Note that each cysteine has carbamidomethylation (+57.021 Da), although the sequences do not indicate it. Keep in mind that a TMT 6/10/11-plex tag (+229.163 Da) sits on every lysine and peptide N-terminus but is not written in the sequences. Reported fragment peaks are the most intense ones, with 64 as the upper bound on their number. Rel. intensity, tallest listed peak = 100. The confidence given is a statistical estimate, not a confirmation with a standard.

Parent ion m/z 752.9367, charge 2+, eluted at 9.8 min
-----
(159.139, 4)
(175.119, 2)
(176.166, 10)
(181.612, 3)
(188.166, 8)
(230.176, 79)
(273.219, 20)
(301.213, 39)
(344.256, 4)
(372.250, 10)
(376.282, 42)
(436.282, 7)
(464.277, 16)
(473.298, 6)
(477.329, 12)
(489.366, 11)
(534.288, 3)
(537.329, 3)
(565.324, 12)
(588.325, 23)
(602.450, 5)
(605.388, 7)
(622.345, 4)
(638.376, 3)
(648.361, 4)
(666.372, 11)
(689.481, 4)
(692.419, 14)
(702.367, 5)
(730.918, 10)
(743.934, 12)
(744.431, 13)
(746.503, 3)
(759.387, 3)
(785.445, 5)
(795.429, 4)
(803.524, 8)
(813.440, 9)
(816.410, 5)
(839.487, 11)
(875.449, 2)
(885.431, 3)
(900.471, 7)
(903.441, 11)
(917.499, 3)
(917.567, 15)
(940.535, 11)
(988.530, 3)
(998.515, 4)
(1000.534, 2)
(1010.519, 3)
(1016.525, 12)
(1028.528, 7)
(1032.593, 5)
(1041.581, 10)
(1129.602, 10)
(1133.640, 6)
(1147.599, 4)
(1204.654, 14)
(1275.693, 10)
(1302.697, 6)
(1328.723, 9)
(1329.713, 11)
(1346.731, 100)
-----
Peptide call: AATDNGGSLIK (confidence 90%)
Calculated monoisotopic mass: 1503.8663 Da
Precursor mass error: -4.9 ppm
Matched intensity: 39%
Precursor neutral mass: 1503.859 Da
Order not shown by the fragments: none
Ion assignments: a1 at 273.219; b1 at 301.213; a2 at 344.256; b2 at 372.250; y1 at 376.282; b3 at 473.298; y2 at 489.366; b4 at 588.325; y3 at 602.450; y4 at 689.481; b5 at 702.367; parent-H2O^2 at 743.934; parent-NH3^2 at 744.431; y5 at 746.503; b6 at 759.387; y6 at 803.524; b7 at 816.410; a8 at 875.449; b8-H2O at 885.431; b8 at 903.441; y7 at 917.567; a9 at 988.530; b9-H2O at 998.515; b9 at 1016.525; y8 at 1032.593; b10 at 1129.602; y9 at 1133.640

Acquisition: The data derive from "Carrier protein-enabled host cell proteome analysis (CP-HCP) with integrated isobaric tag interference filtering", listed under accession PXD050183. Derived from Escherichia coli. Conditions of this sample: strain: DH5-alpha; material: cell lysate digest; medium: LB broth. The sample was digested using trypsin. Precursors were fragmented using HCD; instrument: Orbitrap Fusion.